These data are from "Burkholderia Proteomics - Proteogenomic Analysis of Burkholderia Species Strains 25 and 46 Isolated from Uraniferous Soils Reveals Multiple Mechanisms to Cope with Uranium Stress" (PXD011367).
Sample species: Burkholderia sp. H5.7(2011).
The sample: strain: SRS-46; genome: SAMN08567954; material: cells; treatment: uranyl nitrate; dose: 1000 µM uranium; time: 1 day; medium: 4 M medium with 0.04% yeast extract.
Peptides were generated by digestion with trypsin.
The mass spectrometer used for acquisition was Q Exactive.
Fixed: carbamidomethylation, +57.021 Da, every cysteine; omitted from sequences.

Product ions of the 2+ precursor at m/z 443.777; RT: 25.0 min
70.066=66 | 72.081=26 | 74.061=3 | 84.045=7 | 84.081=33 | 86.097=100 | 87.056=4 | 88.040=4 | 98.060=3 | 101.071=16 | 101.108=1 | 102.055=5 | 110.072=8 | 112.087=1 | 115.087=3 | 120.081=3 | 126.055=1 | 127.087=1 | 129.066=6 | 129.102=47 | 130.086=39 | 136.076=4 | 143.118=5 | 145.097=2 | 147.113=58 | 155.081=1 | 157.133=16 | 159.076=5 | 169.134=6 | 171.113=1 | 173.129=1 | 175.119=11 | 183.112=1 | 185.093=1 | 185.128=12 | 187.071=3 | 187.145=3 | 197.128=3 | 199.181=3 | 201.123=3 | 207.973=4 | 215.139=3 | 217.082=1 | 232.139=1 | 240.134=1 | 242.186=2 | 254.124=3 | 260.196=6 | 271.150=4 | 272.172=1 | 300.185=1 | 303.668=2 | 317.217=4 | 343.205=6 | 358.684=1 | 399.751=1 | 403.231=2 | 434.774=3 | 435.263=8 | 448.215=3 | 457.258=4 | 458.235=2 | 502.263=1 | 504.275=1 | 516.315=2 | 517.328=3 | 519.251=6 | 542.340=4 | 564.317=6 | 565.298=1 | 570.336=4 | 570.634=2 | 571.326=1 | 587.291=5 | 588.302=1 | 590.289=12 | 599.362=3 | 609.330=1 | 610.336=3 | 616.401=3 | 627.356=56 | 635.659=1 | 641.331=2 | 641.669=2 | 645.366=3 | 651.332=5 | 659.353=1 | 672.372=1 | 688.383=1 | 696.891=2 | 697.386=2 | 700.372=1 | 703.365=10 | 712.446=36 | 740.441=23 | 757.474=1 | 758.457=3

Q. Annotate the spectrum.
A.
147.113: y1+ +K
260.196: y2+ +I
317.217: y3+ +G
517.328: y5+ +SL
616.401: y6+ +V
271.150: b2+ +NR
570.336: b5+ +VSL
627.356: b6+ +G
740.441: b7+ +I
129.102: y1-H2O+
130.086: y1-NH3+
242.186: y2-H2O+
254.124: b2-NH3+
610.336: b6-NH3+
87.056: a1+
542.340: a5+
599.362: a6+
712.446: a7+
434.774: precursor-H2O++
435.263: precursor-NH3++
143.118: LG-CO internal
171.113: LG internal
173.129: SL-CO internal
183.112: SL-H2O internal
201.123: SL internal
343.205: RVS internal
72.081: immonium V
84.081: immonium K-NH3
86.097: immonium L/I
101.108: immonium K
112.087: immonium R-NH3

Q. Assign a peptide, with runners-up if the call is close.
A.
#1 NRVSLGIK (0.99)

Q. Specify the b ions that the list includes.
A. b2, b5, b6 and b7.

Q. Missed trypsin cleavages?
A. Yes, 1; the enzyme did not cut after R2.